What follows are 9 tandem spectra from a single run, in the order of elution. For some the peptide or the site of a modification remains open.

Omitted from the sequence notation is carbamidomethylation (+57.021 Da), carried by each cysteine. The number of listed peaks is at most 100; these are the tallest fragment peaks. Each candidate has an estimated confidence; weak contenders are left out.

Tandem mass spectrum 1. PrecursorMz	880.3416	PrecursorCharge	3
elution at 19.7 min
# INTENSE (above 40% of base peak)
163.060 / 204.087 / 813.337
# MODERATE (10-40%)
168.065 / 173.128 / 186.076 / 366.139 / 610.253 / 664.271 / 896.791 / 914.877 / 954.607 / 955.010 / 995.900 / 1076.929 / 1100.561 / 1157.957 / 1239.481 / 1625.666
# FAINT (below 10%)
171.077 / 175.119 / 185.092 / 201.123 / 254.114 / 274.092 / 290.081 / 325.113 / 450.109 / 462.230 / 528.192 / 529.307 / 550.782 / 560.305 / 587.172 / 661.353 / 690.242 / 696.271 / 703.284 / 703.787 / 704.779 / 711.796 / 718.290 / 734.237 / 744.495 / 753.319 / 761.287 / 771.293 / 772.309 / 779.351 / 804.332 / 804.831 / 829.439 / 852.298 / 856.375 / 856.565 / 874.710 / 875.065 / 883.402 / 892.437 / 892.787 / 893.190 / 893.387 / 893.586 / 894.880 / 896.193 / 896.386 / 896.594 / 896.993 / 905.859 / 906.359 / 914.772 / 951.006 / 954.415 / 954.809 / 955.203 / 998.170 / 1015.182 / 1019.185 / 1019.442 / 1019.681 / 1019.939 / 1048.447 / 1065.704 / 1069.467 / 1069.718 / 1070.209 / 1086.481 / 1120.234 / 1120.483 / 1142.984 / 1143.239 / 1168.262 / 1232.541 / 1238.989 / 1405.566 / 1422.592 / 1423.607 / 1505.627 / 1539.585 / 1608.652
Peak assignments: 175.12 -> y1, 462.23 -> y4, 290.08 -> b2, 450.11 -> b3, 587.17 -> b4, 734.24 -> b5, 168.07 -> oxonium HexNAc-2H2O, 186.08 -> oxonium HexNAc-H2O, 204.09 -> oxonium HexNAc, 366.14 -> oxonium HexHexNAc, 528.19 -> oxonium Hex2HexNAc, 610.25 -> Y2³⁺, 664.27 -> Y3³⁺, 711.80 -> Y0²⁺, 718.29 -> Y4³⁺, 772.31 -> Y5³⁺, 813.34 -> Y1²⁺, 914.88 -> Y2²⁺, 995.90 -> Y3²⁺, 1076.93 -> Y4²⁺, 1157.96 -> Y5²⁺, 1422.59 -> Y0, 1625.67 -> Y1
Best match: CECHFLNGTER plus an N-glycan near 1216 Da; its composition is open
P(correct): 0.90

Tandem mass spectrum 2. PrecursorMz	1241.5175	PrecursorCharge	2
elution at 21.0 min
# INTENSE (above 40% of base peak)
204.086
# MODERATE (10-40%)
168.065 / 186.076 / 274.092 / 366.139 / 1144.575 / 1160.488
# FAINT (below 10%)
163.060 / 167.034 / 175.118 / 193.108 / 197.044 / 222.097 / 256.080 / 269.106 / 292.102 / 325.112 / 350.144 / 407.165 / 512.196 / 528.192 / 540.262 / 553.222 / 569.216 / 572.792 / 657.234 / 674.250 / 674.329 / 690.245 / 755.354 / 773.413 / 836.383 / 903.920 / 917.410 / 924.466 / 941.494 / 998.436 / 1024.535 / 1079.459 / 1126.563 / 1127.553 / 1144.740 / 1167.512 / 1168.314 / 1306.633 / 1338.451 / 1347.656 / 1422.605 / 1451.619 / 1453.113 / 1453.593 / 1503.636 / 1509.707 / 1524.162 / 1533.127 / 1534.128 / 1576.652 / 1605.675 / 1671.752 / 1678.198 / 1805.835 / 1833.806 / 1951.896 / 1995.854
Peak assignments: 175.12 -> y1, 269.11 -> b2, 540.26 -> b5, 168.07 -> oxonium HexNAc-2H2O, 186.08 -> oxonium HexNAc-H2O, 204.09 -> oxonium HexNAc, 366.14 -> oxonium HexHexNAc, 528.19 -> oxonium Hex2HexNAc, 572.79 -> Y1²⁺, 674.33 -> Y2²⁺, 755.35 -> Y3²⁺, 836.38 -> Y4²⁺, 917.41 -> Y5²⁺, 941.49 -> Y0, 1144.58 -> Y1, 1347.66 -> Y2, 1509.71 -> Y3, 1671.75 -> Y4, 1833.81 -> Y5
Best match: HMSLALNR, glycosylated (about 1541 Da of glycan, composition uncertain)
P(correct): 0.90

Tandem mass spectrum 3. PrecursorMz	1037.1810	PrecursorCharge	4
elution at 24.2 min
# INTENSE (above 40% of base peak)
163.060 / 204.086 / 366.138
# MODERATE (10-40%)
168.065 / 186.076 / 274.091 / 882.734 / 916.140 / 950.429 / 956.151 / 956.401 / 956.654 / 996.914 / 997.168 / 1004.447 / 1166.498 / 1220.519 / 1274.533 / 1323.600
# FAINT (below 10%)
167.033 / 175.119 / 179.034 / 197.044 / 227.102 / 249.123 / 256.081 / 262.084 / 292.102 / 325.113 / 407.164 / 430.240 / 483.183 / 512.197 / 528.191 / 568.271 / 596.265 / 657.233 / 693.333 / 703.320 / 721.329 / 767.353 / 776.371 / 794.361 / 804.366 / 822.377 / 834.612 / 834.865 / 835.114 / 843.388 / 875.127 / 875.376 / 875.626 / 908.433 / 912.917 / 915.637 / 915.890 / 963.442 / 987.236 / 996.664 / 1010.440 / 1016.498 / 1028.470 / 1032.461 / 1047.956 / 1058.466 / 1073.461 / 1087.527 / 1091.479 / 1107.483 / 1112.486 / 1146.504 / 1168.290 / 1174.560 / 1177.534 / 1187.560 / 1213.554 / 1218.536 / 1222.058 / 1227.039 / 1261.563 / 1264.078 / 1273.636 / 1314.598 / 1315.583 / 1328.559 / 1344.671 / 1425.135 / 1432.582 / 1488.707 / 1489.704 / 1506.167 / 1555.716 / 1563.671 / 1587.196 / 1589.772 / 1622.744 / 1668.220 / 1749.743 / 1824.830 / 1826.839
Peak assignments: 175.12 -> y1, 1087.53 -> y9, 249.12 -> b2, 721.33 -> b6, 822.38 -> b7, 1091.48 -> b10, 703.32 -> b6-H2O, 804.37 -> b7-H2O, 1073.46 -> b10-H2O, 1032.46 -> b18-NH3²⁺, 693.33 -> a6, 168.07 -> oxonium HexNAc-2H2O, 186.08 -> oxonium HexNAc-H2O, 204.09 -> oxonium HexNAc, 366.14 -> oxonium HexHexNAc, 528.19 -> oxonium Hex2HexNAc, 834.61 -> Y5⁴⁺, 882.73 -> Y1³⁺, 950.43 -> Y2³⁺, 1004.45 -> Y3³⁺, 1058.47 -> Y4³⁺, 1112.49 -> Y5³⁺, 1222.06 -> Y0²⁺, 1323.60 -> Y1²⁺, 1425.14 -> Y2²⁺, 1506.17 -> Y3²⁺, 1587.20 -> Y4²⁺, 1668.22 -> Y5²⁺, 407.16 -> int(PGDH), 834.87 -> Y5⁴⁺ 13C, 835.11 -> Y5⁴⁺ 13C2
Best match: FTFTSHTPGDHQICLHSNSTR plus an N-glycan near 1703 Da; its composition is open
P(correct): 0.90

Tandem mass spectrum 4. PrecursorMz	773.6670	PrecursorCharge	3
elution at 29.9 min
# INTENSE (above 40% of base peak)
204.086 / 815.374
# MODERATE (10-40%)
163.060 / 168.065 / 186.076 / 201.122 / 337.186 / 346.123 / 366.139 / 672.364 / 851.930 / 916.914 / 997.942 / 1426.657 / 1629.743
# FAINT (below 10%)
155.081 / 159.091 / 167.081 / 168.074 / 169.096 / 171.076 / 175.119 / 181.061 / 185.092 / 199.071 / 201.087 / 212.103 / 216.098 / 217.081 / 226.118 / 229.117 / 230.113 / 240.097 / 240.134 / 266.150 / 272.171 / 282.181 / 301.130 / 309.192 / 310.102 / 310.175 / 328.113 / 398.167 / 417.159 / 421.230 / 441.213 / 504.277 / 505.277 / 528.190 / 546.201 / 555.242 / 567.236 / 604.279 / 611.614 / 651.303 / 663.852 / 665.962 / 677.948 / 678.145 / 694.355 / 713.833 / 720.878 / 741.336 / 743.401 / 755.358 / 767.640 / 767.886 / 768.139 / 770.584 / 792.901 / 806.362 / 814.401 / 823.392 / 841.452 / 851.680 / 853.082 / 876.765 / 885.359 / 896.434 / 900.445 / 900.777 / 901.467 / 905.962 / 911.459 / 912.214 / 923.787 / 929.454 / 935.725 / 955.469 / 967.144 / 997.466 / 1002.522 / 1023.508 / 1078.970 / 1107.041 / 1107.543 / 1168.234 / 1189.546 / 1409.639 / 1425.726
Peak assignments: 310.18 -> y2, 441.21 -> y3, 604.28 -> y4, 741.34 -> y5, 955.47 -> y7, 229.12 -> b2, 823.39 -> b7, 555.24 -> b5-H2O, 806.36 -> b7-NH3, 201.12 -> a2, 168.07 -> oxonium HexNAc-2H2O, 186.08 -> oxonium HexNAc-H2O, 204.09 -> oxonium HexNAc, 366.14 -> oxonium HexHexNAc, 528.19 -> oxonium Hex2HexNAc, 611.61 -> Y2³⁺, 713.83 -> Y0²⁺, 815.37 -> Y1²⁺, 916.91 -> Y2²⁺, 997.94 -> Y3²⁺, 1078.97 -> Y4²⁺, 1426.66 -> Y0, 1629.74 -> Y1, 301.13 -> int(HY)
Best match: DLN(+892.32)ETIHYMYK
P(correct): 0.90
Chemical formula: C98H151N17O45S; Cleavages seen: 6 of 10

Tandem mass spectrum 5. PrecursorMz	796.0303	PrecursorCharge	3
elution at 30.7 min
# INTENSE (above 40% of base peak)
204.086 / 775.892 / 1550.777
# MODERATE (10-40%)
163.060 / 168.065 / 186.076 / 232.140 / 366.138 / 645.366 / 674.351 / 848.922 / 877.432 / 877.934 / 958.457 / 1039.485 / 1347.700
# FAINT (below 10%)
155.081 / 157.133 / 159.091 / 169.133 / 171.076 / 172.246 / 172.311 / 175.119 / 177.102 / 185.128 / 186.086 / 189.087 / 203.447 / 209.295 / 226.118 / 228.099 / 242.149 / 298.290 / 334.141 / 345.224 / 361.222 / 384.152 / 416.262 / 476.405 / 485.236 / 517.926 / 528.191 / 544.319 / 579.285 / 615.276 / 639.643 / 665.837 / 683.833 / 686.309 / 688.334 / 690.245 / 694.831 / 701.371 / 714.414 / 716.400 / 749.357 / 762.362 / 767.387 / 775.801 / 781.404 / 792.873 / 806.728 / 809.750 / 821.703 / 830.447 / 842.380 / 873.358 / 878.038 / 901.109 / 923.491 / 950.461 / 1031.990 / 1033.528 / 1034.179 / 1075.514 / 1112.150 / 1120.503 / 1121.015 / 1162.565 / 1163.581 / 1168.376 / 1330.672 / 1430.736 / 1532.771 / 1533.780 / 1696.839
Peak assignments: 175.12 -> y1, 232.14 -> y2, 345.22 -> y3, 416.26 -> y4, 544.32 -> y5, 645.37 -> y6, 716.40 -> y7, 830.45 -> y8, 1163.58 -> y11, 185.13 -> b2, 242.15 -> b3, 615.28 -> b6-NH3, 686.31 -> b7-NH3, 157.13 -> a2, 168.07 -> oxonium HexNAc-2H2O, 186.08 -> oxonium HexNAc-H2O, 204.09 -> oxonium HexNAc, 366.14 -> oxonium HexHexNAc, 528.19 -> oxonium Hex2HexNAc, 674.35 -> Y0²⁺, 775.89 -> Y1²⁺, 848.92 -> Y1+Fuc²⁺, 877.43 -> Y2²⁺, 950.46 -> Y2+Fuc²⁺, 958.46 -> Y3²⁺, 1039.49 -> Y4²⁺, 1120.50 -> Y5²⁺, 1347.70 -> Y0, 1550.78 -> Y1, 1696.84 -> Y1+Fuc, 186.09 -> int(NA), 334.14 -> int(GFE), 877.93 -> Y2²⁺ 13C, 1121.02 -> Y5²⁺ 13C
Best match: ALGFEN(+1038.38)ATQALGR
P(correct): 0.90
Chemical formula: C98H160N20O48; Cleavages seen: 10 of 12

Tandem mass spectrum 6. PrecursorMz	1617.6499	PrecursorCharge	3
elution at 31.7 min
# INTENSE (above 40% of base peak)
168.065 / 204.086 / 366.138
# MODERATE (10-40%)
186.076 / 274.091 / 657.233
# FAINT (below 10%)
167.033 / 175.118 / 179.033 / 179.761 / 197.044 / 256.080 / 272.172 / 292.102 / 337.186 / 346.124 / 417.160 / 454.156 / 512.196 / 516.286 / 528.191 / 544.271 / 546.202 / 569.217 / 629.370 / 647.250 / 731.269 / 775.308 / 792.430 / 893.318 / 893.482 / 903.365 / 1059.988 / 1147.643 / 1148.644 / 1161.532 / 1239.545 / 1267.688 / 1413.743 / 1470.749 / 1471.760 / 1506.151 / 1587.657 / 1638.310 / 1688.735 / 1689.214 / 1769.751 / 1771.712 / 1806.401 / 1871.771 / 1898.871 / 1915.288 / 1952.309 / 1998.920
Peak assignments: 175.12 -> y1, 516.29 -> y4, 629.37 -> y5, 792.43 -> y6, 893.48 -> y7, 168.07 -> oxonium HexNAc-2H2O, 186.08 -> oxonium HexNAc-H2O, 204.09 -> oxonium HexNAc, 274.09 -> oxonium NeuAc-H2O, 292.10 -> oxonium NeuAc, 366.14 -> oxonium HexHexNAc, 528.19 -> oxonium Hex2HexNAc, 657.23 -> oxonium HexHexNAcNeuAc, 1059.99 -> Y1²⁺, 1161.53 -> Y2²⁺
Best match: QDQCIYNTTYLNVQR, glycosylated (about 2935 Da of glycan, composition uncertain)
P(correct): 0.90

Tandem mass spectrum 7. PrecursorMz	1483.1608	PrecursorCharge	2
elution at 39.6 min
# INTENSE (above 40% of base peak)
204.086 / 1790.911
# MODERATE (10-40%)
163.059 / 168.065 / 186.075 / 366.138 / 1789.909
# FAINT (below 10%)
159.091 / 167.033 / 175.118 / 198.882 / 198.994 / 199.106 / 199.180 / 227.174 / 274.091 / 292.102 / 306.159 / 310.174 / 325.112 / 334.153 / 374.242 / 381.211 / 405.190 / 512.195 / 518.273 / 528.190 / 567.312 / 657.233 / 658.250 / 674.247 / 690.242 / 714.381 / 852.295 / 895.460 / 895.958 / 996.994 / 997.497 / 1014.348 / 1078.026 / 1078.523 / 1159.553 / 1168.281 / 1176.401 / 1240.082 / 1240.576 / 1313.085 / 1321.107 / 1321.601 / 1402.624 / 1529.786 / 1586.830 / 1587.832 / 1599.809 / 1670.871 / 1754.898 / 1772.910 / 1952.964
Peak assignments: 310.17 -> y2, 381.21 -> y3, 567.31 -> y5, 714.38 -> y6, 227.17 -> b2, 374.24 -> b3, 199.18 -> a2, 168.07 -> oxonium HexNAc-2H2O, 186.08 -> oxonium HexNAc-H2O, 204.09 -> oxonium HexNAc, 366.14 -> oxonium HexHexNAc, 528.19 -> oxonium Hex2HexNAc, 895.46 -> Y1²⁺, 996.99 -> Y2²⁺, 1078.03 -> Y3²⁺, 1240.08 -> Y5²⁺, 1586.83 -> Y0, 1789.91 -> Y1, 306.16 -> int(FW-CO), 334.15 -> int(FW), 405.19 -> int(FWA), 518.27 -> int(LFWA), 159.09 -> imm. W, 997.50 -> Y2²⁺ 13C, 1078.52 -> Y3²⁺ 13C, 1587.83 -> Y0 13C
Best match: ILFWAQNFSVAYK plus an N-glycan near 1378 Da; its composition is open
P(correct): 0.90

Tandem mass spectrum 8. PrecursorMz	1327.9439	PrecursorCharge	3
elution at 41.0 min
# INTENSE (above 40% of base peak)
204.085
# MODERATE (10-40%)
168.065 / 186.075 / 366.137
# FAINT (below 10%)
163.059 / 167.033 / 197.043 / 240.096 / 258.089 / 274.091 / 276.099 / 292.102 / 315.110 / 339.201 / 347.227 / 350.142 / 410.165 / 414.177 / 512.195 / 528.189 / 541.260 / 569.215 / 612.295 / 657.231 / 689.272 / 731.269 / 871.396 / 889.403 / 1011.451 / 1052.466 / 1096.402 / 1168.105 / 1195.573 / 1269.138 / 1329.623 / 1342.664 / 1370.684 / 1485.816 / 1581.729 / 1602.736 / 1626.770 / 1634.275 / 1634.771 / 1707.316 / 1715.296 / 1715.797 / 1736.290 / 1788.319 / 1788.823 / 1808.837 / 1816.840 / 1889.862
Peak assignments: no assignments
Best match: not identified

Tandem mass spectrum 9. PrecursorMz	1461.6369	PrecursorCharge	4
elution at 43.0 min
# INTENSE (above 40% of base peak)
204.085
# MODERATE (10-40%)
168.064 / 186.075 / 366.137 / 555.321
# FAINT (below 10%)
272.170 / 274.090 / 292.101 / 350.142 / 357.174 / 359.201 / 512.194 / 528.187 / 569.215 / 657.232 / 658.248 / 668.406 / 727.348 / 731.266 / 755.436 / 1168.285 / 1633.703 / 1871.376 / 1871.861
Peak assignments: no assignments
Best match: not identified

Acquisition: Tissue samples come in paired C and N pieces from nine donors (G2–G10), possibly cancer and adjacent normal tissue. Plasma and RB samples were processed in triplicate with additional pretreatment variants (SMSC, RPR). Digestion of the proteins employed trypsin. Precursors were fragmented using HCD.